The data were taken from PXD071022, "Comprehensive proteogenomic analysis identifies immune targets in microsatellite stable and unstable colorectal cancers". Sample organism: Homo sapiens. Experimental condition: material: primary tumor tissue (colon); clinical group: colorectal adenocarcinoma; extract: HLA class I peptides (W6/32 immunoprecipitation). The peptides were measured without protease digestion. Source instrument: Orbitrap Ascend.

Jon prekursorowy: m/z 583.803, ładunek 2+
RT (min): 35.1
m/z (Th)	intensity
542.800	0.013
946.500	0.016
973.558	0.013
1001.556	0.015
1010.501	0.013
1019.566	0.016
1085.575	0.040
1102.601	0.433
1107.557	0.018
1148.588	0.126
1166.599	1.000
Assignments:
- y(8), 1010.50
- b(8), 1001.56
- y(8)-CH4SO, 946.50
- a(8), 973.56
- parent, 1166.60
Interpretation: RPFERTITM(+15.99)
Posterior probability: 90%
PTMs: oxidation on M9 | Molecular formula: C50H83N15O15S | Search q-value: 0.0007 | Source protein: Syntenin-1 (SDCBP, O00560) | Residues: 193-201 | Organism: Homo sapiens | Precursor neutral mass: 1165.591 Da | Stretches of unproven order: P2-T8